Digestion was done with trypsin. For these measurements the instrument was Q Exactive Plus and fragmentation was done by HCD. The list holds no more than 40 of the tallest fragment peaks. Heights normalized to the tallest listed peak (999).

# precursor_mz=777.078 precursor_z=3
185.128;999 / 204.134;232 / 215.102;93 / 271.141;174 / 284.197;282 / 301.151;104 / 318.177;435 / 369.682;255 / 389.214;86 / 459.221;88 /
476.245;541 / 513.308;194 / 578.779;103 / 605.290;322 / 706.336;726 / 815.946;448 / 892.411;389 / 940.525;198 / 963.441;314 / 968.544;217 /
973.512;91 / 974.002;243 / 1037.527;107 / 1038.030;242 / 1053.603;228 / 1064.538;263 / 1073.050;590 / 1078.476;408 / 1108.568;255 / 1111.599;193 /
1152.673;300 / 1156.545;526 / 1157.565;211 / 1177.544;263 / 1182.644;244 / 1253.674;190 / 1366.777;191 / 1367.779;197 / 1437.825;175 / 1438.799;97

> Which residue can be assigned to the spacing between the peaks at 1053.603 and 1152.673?
gap=99.070; residue=valine (V); residue mass=99.068

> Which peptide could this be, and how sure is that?
IAAGATALRDLVVDAWTESANGK
Certainty: secure, 99%

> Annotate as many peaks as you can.
185.128	b2
204.134	y2
215.102	int VD
271.141	int AAGA
301.151	y3-NH3
318.177	y3
389.214	y4
459.221	y5-NH3
476.245	y5
605.290	y6
706.336	y7
892.411	y8
940.525	b10
963.441	y9
973.512	y18²⁺
1037.527	y20²⁺
1038.030	y20²⁺+i
1053.603	b11
1064.538	y21-NH3²⁺
1073.050	y21²⁺
1078.476	y10
1108.568	y22²⁺
1152.673	b12
1177.544	y11
1366.777	b14
1367.779	b14+i

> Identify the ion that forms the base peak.
The peak at m/z 185.128 is b2: the first 2 residues (IA), charge 1+.